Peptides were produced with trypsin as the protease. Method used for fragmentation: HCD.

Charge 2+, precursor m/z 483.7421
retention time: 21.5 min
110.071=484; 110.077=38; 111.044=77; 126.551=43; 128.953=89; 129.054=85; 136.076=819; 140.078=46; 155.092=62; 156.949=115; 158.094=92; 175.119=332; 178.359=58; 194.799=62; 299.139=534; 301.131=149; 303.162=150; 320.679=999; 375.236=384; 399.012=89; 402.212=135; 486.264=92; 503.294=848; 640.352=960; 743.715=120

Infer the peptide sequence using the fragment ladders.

For precursor m/z 483.7421 and charge 2+: neutral mass 965.470 Da.

y ladder, read from the C-terminal end, beginning with water plus a proton (19.018):
y1 175.119: +156.101 = R
y3 375.236: +200.117 = a gap consistent with L/I + S, or T + V
y4 503.294: +128.058 = Q
y5 640.352: +137.058 = H
Spacing between the final y ion and MH+: 326.12 = perhaps Y + Y

Reading, N- to C-terminus: [gap 326.12]HQ[gap 200.117]R (unresolved stretches are given as masses).

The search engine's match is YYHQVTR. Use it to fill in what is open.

- YY: calculated 326.127, observed 326.12
- VT: calculated 200.116, observed 200.117
Calculated mass 965.472 Da; observed 965.470 Da.

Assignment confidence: secure, 99%
Fragment ions:
| m/z | ion |
|---|---|
| 175.119 | y1 |
| 375.236 | y3 |
| 503.294 | y4 |
| 640.352 | y5 |
| 320.679 | y5^2+ |
| 402.212 | y6^2+ |
| 158.094 | y1-17 |
| 486.264 | y4-17 |
| 299.139 | a2 |
| 301.131 | int YH |
| 110.071 | H immonium |
| 136.076 | Y immonium |